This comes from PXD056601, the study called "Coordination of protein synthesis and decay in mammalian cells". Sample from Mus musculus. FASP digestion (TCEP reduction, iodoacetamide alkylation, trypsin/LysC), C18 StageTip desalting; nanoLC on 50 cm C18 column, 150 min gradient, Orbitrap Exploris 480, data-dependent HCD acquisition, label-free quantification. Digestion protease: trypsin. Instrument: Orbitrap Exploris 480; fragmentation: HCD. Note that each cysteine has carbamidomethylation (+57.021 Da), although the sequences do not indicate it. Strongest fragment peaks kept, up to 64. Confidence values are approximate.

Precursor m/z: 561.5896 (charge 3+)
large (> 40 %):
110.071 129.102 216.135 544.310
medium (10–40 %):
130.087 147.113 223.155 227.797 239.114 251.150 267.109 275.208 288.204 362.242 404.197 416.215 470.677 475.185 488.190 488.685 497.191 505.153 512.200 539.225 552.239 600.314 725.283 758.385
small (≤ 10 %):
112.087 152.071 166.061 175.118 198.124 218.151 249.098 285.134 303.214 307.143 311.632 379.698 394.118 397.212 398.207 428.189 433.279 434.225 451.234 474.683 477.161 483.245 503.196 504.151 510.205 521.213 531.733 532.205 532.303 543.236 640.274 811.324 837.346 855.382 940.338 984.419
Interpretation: HTDGQTGNNPEKPCK (99%)
Modified residues: only the fixed ones
Calculated monoisotopic mass: 1681.7478 Da
Mass error: -0.5 ppm
Intensity explained: 35%
Protein match: RE1-silencing transcription factor (Rest, Q8VIG1)
Position in protein: 504-518
Stretches of unproven order: H1-T2, D3-Q5, G7-N8, P10-K12
Peak identities: 147.113: y1; 307.143: y2; 404.197: y3; 758.385: y6; 379.698: y6++; 239.114: b2; 539.225: b5; 640.274: b6; 811.324: b8; 129.102: y1-H2O; 130.087: y1-NH3; 521.213: b5-H2O; 311.632: b6-H2O++; 110.071: Imm-H